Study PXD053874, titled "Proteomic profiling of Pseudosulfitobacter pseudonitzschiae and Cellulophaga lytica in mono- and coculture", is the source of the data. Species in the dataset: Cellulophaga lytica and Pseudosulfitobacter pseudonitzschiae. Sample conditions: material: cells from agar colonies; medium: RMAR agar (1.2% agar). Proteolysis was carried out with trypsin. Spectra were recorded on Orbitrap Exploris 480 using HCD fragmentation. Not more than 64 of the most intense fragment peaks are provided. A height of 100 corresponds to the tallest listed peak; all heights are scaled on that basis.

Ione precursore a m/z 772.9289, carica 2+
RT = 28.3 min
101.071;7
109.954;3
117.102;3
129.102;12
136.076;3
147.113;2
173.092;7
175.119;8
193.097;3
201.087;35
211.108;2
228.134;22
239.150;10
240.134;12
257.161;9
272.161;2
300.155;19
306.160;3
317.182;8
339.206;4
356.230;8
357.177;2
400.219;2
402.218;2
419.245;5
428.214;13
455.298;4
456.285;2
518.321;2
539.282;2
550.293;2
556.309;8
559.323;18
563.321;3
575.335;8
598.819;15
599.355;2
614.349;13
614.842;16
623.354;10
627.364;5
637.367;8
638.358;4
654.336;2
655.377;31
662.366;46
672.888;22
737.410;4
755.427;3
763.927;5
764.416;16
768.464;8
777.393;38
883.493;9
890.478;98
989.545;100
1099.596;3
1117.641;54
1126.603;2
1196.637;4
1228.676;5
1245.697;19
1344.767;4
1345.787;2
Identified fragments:
m/z 175.119: y1 +R
m/z 306.160: y2 +M
m/z 419.245: y3 +L
m/z 575.335: y5 +GV
m/z 662.366: y6 +S
m/z 777.393: y7 +D
m/z 890.478: y8 +L
m/z 989.545: y9 +V
m/z 1117.641: y10 +K
m/z 559.323: y10^2+
m/z 1245.697: y11 +Q
m/z 623.354: y11^2+
m/z 1344.767: y12 +V
m/z 672.888: y12^2+
m/z 737.410: y13^2+ +E
m/z 201.087: b2 +AE
m/z 300.155: b3 +V
m/z 428.214: b4 +Q
m/z 556.309: b5 +K
m/z 655.377: b6 +V
m/z 768.464: b7 +L
m/z 883.493: b8 +D
m/z 1126.603: b11 +SGV
m/z 402.218: y3-NH3
m/z 1228.676: y11-NH3
m/z 614.349: y11-H2O^2+
m/z 614.842: y11-NH3^2+
m/z 539.282: b5-NH3
m/z 637.367: b6-H2O
m/z 173.092: a2
m/z 272.161: a3
m/z 400.219: a4
m/z 763.927: prec-H2O^2+
m/z 764.416: prec-NH3^2+
m/z 228.134: internal VQ
m/z 257.161: internal QK
m/z 356.230: internal VQK
m/z 357.177: internal EVQ
m/z 455.298: internal VQKV
m/z 456.285: internal KVLD
m/z 101.071: Imm-Q
Putative IDs:
#1 AEVQKVLDSGVLMR, 99%
Mods: none; Molecular formula: C66H117N19O21S; Monoisotopic mass: 1543.8392 Da; Share of listed intensity explained: 87%; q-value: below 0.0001; Species: Cellulophaga lytica; Order not shown by the fragments: G10-V11